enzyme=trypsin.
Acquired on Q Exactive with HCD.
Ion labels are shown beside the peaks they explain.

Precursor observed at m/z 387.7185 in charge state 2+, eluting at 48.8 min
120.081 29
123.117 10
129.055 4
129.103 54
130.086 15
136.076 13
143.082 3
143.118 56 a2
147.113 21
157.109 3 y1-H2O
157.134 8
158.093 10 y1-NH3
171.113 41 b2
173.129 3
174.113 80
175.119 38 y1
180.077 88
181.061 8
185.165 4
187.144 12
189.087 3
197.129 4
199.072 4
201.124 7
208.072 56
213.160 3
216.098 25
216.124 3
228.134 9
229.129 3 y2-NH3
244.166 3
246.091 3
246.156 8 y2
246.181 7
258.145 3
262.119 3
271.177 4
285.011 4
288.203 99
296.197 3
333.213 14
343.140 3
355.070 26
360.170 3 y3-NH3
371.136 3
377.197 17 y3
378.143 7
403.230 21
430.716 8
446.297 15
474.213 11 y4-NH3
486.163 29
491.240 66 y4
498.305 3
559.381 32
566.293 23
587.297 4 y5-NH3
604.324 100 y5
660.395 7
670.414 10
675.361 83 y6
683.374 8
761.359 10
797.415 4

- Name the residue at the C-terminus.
  R (arginine).

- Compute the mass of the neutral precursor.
  (m/z − 1.00728) × 2 = 773.422 Da.

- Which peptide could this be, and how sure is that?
  VALNMAR
Estimated confidence: 0.99
Other contenders: n/a

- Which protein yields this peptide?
  Lymphokine-activated killer T-cell-originated protein kinase (PBK, Q96KB5), residues 146 to 152.